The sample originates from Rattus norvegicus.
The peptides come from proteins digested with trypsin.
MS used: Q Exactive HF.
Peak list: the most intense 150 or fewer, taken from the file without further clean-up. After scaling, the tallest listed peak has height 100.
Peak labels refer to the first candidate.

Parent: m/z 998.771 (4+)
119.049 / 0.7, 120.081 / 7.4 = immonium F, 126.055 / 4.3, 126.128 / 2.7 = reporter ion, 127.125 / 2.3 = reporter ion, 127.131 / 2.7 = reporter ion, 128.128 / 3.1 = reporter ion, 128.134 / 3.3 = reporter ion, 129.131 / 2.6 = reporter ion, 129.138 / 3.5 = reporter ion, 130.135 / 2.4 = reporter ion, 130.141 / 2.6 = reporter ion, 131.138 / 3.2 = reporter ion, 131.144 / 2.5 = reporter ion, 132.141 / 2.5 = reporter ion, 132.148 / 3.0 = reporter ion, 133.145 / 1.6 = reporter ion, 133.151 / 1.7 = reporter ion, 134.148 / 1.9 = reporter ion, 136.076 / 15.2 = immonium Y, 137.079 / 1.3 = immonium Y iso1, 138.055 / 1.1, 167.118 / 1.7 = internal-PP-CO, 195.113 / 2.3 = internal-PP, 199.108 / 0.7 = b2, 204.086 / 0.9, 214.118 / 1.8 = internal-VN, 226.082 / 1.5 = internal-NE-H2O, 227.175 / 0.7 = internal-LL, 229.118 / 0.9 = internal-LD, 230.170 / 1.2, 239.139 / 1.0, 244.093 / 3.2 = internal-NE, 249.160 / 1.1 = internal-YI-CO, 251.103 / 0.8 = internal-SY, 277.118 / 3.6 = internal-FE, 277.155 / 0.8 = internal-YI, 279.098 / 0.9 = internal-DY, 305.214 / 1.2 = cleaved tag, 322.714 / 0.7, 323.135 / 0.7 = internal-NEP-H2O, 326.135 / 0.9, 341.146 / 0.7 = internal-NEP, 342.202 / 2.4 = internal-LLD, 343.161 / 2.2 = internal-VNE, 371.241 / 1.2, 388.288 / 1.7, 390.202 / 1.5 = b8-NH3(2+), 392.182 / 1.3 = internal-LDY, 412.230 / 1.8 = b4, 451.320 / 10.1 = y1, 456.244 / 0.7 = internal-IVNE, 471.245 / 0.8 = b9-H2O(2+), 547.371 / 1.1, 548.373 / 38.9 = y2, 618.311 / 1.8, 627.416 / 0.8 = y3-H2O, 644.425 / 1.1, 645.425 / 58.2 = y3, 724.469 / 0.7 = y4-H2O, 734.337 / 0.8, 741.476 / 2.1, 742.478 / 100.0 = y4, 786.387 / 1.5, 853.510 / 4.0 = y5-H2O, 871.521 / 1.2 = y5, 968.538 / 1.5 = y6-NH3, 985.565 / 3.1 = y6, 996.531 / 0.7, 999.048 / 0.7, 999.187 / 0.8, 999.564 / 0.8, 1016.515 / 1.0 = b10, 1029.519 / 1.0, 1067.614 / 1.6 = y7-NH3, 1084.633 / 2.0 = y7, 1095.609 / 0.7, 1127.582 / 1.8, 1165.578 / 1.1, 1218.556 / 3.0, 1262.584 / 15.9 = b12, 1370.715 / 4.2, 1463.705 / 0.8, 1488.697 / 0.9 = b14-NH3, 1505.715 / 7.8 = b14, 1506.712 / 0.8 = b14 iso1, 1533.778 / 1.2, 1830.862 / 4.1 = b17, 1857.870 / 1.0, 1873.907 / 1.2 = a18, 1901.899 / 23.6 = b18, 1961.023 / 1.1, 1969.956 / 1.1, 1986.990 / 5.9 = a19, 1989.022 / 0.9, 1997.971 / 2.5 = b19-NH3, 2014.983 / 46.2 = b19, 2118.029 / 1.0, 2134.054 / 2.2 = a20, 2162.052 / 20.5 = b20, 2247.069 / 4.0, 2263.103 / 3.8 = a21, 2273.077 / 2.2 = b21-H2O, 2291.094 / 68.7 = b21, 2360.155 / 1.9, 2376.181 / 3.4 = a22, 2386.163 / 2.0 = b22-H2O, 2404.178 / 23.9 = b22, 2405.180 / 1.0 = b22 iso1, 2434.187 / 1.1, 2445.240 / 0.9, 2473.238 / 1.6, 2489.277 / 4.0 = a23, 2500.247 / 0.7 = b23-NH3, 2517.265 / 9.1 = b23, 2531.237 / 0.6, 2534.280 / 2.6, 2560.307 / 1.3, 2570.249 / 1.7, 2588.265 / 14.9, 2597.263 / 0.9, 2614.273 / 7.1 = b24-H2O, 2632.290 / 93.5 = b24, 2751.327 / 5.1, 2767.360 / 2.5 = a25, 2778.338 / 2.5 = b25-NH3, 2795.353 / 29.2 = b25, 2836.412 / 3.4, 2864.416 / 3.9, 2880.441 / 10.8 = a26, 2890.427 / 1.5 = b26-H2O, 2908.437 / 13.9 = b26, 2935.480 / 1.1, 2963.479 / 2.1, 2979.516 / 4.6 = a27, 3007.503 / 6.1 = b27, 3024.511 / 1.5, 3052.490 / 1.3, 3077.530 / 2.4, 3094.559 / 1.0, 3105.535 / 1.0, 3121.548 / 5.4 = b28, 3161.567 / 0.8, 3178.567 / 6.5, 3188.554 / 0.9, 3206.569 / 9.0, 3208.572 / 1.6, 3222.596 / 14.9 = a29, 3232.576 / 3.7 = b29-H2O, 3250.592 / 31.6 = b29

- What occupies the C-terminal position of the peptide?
  Lysine, written K.

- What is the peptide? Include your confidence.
  TPGRPLSSYGMDSRPPMAIFELLDYIVNEPPPK(tmtpro), almost certain, 99%